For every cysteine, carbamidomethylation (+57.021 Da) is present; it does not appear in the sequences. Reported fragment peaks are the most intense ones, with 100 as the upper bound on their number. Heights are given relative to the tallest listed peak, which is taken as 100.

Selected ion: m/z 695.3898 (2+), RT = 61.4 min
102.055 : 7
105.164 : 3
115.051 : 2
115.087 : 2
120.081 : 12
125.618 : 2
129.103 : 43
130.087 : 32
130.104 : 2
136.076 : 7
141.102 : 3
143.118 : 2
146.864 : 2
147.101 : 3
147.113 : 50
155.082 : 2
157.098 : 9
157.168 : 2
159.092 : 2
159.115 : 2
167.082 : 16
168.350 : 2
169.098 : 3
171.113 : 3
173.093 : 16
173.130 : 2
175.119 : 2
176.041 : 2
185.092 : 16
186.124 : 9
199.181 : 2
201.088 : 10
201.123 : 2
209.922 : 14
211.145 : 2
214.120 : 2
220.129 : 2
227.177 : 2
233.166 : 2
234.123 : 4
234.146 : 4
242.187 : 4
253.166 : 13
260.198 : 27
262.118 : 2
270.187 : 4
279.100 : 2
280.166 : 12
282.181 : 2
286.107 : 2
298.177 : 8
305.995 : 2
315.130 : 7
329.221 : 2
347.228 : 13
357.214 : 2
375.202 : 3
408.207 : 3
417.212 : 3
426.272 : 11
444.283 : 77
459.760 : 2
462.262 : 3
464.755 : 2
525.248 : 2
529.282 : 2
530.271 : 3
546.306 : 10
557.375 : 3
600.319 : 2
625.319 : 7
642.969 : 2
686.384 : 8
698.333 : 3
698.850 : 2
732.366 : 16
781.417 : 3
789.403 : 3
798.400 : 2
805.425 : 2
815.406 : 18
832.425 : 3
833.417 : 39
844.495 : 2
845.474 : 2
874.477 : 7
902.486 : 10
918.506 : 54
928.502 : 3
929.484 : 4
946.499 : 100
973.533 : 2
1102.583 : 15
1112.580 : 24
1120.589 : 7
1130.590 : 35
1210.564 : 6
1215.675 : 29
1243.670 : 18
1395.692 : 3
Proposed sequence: LRFEGETLPSLK
Posterior probability: 99%
Could also be: none found
Calculated mass: 1388.7664 Da; Explained intensity: 79%; Bonds covered: 9 of 11; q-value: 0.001; Neutral mass: 1388.765 Da; Termini: one end was not made by the enzyme
Marked peaks: imm(E) 102.055, imm(F) 120.081, y(1)-18 129.103, y(1)-17 130.087, y(1)-18+i 130.104, y(1) 147.113, int(PS-28) 157.098, int(PS-18) 167.082, int(SL-28) 173.130, int(PS) 185.092, int(SL) 201.123, int(LP) 211.145, y(2)-18 242.187, b(2)-17 253.166, y(2) 260.198, b(2) 270.187, int(LPS-18) 280.166, int(LPS) 298.177, y(3)-18 329.221, y(3) 347.228, b(7)-18^2 408.207, b(7)^2 417.212, y(4)-18 426.272, y(4) 444.283, b(8)-18^2 464.755, b(4)-17 529.282, b(4) 546.306, y(5) 557.375, precursor-18^2 686.384, b(6) 732.366, a(7) 805.425, b(7)-18 815.406, b(7) 833.417, a(8) 918.506, b(8)-18 928.502, b(8)-17 929.484, b(8) 946.499, y(9) 973.533, y(10)-18 1102.583, b(10)-18 1112.580, y(10) 1120.589, b(10) 1130.590, a(11) 1215.675, b(11) 1243.670

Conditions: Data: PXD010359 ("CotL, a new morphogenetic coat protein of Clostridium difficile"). Sample origin: Clostridioides difficile 630. Sample conditions: strain: 630; material: spores; extract: total spore proteins, urea 8 M. Digested with trypsin. Instrument: Q Exactive HF, HCD.